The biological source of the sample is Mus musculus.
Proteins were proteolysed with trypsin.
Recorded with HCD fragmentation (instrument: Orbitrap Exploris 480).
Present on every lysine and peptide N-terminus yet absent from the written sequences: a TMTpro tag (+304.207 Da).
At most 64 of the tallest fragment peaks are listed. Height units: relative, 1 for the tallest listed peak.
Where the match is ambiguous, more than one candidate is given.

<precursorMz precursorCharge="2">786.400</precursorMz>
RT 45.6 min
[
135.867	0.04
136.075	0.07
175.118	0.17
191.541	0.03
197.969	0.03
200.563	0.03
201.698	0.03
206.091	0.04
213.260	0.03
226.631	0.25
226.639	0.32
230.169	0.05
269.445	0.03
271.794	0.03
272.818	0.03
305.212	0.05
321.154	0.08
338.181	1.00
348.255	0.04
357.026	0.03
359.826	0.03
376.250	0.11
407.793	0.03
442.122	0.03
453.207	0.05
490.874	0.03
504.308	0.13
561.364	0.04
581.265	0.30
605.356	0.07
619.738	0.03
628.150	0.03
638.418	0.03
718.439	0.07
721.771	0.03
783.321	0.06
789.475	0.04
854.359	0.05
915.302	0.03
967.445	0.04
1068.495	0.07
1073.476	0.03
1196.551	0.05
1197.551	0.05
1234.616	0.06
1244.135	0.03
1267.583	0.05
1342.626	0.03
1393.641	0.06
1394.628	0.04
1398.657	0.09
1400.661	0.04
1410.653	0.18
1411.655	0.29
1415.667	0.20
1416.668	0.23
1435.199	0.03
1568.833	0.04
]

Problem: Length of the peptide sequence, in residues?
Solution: Number of residues: 11.

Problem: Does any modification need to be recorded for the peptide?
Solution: Negative.

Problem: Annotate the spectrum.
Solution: [(136.075, "Y immonium"), (175.118, "y1"), (305.212, "intact tag"), (321.154, "y2-NH3"), (338.181, "y2"), (348.255, "a1"), (376.250, "b1"), (453.207, "y3"), (504.308, "b2"), (581.265, "y4"), (605.356, "b3"), (718.439, "b4"), (783.321, "y6"), (789.475, "b5"), (854.359, "y7"), (967.445, "y8"), (1068.495, "y9"), (1196.551, "y10"), (1197.551, "y10 13C"), (1234.616, "b9")]

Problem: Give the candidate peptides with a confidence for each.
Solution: AQTLASDQDYR (prob. 99%)

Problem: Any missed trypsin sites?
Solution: There are none.

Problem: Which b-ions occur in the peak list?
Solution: b1, b2, b3, b4, b5 and b9.

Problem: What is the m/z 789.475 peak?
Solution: m/z 789.475 is labelled b5, which refers to the first 5 residues (AQTLA), charge 1+.

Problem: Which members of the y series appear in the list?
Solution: y1, y2, y3, y4, y6, y7, y8, y9 and y10.